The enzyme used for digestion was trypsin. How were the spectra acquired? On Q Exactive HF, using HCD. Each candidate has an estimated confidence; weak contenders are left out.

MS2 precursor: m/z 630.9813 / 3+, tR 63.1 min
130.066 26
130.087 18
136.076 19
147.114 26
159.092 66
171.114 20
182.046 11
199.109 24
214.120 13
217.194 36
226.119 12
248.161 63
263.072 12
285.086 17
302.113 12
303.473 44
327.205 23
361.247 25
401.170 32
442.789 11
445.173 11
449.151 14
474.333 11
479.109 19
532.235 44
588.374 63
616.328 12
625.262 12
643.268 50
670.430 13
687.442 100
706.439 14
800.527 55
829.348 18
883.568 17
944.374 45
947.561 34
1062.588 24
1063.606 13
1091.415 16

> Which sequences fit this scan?
PTSDGGQWDM[Oxidation]LVNLITK
Estimated confidence: 0.99

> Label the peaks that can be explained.
687.44 y6
159.09 Imm-W
588.37 y5
248.16 y2
800.53 y7
643.27 b7
944.37 b9
947.56 y8
401.17 b4
147.11 y1
361.25 y3
199.11 b2
1062.59 y9
327.21 internal-LVN
171.11 a2
130.09 y1-NH3
829.35 b8
883.57 y8-CH4SO
1091.42 b10
449.15 internal-WDM[Oxidation]
214.12 internal-VN
616.33 y10-NH3^2
625.26 b7-H2O
302.11 internal-WD
263.07 internal-DM[Oxidation]
474.33 y4

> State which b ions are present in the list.
b2, b4, b7, b8, b9 and b10.

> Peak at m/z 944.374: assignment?
The peak at m/z 944.374 is the ion b9, which here means the first 9 residues (PTSDGGQWD), charge 1+.